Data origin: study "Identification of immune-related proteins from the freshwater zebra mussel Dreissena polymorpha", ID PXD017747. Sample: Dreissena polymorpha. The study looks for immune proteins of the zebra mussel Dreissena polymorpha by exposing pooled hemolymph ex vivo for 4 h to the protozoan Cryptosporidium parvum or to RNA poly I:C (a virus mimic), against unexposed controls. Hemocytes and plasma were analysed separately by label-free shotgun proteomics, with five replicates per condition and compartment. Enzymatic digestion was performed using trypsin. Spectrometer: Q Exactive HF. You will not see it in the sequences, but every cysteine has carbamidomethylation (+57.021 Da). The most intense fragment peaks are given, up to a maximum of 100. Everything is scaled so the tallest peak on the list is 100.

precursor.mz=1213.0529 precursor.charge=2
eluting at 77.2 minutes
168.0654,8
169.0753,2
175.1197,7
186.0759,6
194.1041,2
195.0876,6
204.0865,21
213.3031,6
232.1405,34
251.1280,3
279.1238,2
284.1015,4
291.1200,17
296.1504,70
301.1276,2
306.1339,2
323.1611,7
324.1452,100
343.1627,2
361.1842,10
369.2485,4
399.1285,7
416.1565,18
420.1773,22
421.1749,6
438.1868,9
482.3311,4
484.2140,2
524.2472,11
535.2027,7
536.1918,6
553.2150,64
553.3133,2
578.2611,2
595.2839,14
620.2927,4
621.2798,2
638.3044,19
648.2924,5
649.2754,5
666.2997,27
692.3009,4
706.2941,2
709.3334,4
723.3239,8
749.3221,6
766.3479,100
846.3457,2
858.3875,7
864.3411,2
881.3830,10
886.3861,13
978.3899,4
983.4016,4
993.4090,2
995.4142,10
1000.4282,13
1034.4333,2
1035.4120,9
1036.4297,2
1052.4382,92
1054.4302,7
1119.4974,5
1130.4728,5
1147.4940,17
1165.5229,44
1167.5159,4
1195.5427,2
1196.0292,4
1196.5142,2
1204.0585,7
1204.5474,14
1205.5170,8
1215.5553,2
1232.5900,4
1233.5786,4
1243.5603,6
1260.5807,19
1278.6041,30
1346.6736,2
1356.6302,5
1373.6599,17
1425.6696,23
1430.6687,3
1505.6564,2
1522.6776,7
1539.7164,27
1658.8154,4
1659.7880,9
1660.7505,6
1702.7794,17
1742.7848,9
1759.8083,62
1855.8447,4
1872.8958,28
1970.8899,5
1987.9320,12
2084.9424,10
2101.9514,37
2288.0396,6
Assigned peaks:
b2: 324.1452
y7: 766.3479
y10: 1052.4382
a2: 296.1504
b4: 553.2150
y16: 1759.8083
y11: 1165.5229
y19: 2101.9514
y2: 232.1405
y12: 1278.6041
y17: 1872.8958
y14: 1539.7164
b5: 666.2997
y13: 1425.6696
b3-H2O: 420.1773
b10: 1260.5807
a5: 638.3044
internal WND: 416.1565
y15: 1702.7794
b9: 1147.4940
b11: 1373.6599
y5: 595.2839
precursor-NH3++: 1204.5474
b7: 886.3861
b8: 1000.4282
y18: 1987.9320
y4: 524.2472
y19-NH3: 2084.9424
y8: 881.3830
y9: 995.4142
y3: 361.1842
b3: 438.1868
y16-NH3: 1742.7848
y10-NH3: 1035.4120
b6: 723.3239
y14-NH3: 1522.6776
y1: 175.1197
b4-H2O: 535.2027
a7: 858.3875
precursor-H2O++: 1204.0585
internal AYEG: 421.1749
y20: 2288.0396
b10-NH3: 1243.5603
b4-NH3: 536.1918
y7-NH3: 749.3221
a9: 1119.4974
b9-NH3: 1130.4728
y18-NH3: 1970.8899
b11-NH3: 1356.6302
b5-NH3: 649.2754
b5-H2O: 648.2924
y9-NH3: 978.3899
y6-NH3: 692.3009
a10: 1232.5900
y6: 709.3334
y17-NH3: 1855.8447
b8-NH3: 983.4016
b12: 1430.6687
y8-NH3: 864.3411
b2-H2O: 306.1339
internal NDI: 343.1627
internal WN: 301.1276
b6-NH3: 706.2941
y10-H2O: 1034.4333
y5-NH3: 578.2611
Putative IDs:
  HWNDIGYNFLIGNDGNAYEGR | 99%
PTMs: none
Chemical formula: C108H149N31O34
Explained intensity: 87%
Bonds covered: 20 of 20
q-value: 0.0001
Source protein: Peptidoglycan-recognition protein (DPMN_056893, A0A9D4CSJ6)
Residues: 83-103
Organism: Dreissena polymorpha
Neutral mass: 2424.091 Da
Stretches of unproven order: none